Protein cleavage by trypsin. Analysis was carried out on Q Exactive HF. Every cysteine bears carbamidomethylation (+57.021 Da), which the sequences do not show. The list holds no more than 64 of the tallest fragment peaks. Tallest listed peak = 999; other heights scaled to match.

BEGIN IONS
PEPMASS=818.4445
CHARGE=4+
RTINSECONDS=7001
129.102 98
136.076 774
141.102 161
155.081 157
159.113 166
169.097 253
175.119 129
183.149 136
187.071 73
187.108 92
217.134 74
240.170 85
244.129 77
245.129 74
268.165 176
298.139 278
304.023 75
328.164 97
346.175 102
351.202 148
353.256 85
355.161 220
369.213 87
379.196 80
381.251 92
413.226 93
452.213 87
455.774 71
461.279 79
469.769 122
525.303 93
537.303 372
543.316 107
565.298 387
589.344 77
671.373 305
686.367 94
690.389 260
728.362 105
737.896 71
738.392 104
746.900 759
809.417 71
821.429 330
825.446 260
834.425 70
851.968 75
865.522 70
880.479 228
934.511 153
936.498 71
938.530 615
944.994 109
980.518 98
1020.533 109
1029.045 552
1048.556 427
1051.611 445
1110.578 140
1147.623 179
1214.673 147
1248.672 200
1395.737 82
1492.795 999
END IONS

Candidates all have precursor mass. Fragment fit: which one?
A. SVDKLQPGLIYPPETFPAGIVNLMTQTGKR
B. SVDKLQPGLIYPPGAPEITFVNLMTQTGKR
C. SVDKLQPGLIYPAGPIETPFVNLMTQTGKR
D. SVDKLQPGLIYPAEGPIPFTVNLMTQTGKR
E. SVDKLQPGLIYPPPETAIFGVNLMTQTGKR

The answer is D, SVDKLQPGLIYPAEGPIPFTVNLMTQTGKR. Totals of matched b and y ions: 21 for A, 22 for B, 24 for C, 28 for D and 21 for E.

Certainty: very strong, 99%
Interpreted peaks: 136.076 = immonium Y, 155.081 = internal PG, 159.113 = a2, 169.097 = b2-H2O, 175.119 = y1, 187.071 = internal EG, 187.108 = b2, 217.134 = internal PF-CO, 244.129 = internal DK, 245.129 = internal PF, 268.165 = internal PGL, 298.139 = internal PAE, 328.164 = internal PFT-H2O, 346.175 = internal PFT, 355.161 = internal PAEG, 381.251 = internal PGLI, 413.226 = b8++, 452.213 = internal PAEGP, 461.279 = y4, 469.769 = b9++, 525.303 = b5-H2O, 543.316 = b5, 565.298 = internal PAEGPI, 589.344 = y5, 671.373 = b6, 686.367 = y19+++, 690.389 = y6, 737.896 = y13-H2O++, 738.392 = y13-NH3++, 746.900 = y13++, 821.429 = y7, 825.446 = b8, 851.968 = y15++, 880.479 = y16++, 934.511 = y8, 938.530 = b9, 944.994 = y17++, 980.518 = y18++, 1020.533 = y19-NH3++, 1029.045 = y19++, 1048.556 = y9, 1051.611 = b10, 1110.578 = y20++, 1147.623 = y10, 1214.673 = b11, 1248.672 = y11, 1395.737 = y12, 1492.795 = y13